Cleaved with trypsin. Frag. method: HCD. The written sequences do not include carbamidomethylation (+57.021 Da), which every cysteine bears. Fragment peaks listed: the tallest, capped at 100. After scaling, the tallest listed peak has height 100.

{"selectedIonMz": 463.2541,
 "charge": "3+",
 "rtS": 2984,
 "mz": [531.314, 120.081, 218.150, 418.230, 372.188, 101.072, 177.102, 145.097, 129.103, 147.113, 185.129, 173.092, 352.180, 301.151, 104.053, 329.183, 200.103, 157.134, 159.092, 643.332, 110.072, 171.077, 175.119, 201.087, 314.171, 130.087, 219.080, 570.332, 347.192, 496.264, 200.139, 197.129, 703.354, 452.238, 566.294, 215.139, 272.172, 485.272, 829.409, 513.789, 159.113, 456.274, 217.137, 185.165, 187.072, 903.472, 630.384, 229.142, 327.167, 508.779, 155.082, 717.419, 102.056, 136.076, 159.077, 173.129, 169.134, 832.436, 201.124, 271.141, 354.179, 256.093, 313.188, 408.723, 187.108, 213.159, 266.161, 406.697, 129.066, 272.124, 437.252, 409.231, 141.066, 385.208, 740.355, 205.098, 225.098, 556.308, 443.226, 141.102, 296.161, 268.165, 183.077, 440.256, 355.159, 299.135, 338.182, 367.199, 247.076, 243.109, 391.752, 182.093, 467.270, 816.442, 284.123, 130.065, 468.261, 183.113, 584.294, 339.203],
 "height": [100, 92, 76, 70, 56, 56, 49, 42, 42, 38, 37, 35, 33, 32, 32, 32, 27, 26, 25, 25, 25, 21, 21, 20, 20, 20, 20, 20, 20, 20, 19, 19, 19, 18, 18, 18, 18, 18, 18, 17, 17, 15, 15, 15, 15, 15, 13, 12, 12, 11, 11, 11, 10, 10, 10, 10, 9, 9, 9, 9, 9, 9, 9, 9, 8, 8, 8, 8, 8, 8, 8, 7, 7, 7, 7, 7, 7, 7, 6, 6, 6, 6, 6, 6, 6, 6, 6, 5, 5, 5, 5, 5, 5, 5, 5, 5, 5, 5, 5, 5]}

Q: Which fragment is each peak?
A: 147.113 y1 +K; 218.150 y2 +A; 347.192 y3 +E; 418.230 y4 +A; 531.314 y5 +L; 266.161 y5++; 630.384 y6 +V; 717.419 y7 +S; 832.436 y8 +D; 903.472 y9 +A; 173.092 b2 +TA; 301.151 b3 +Q; 372.188 b4 +A; 485.272 b5 +I; 556.308 b6 +A; 129.103 y1-H2O; 130.087 y1-NH3; 200.139 y2-H2O; 201.124 y2-NH3; 329.183 y3-H2O; 155.082 b2-H2O; 284.123 b3-NH3; 354.179 b4-H2O; 355.159 b4-NH3; 740.355 b8-H2O; 145.097 a2; 271.141 int. AQA; 272.124 int. AEA; 296.161 int. LAE-H2O; 313.188 int. QAI; 314.171 int. LAE; 385.208 int. LAEA; 101.072 immonium Q; 102.056 immonium E

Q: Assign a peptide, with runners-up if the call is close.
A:
1. TAQAIADSVLAEAK	near certain, 99%
Looks chimeric with: GFQNLWFSHPR (3+), giving 175.119 y1; 205.098 b2; 272.172 y2; 409.231 y3; 496.264 y4; 643.332 y5; 829.409 y6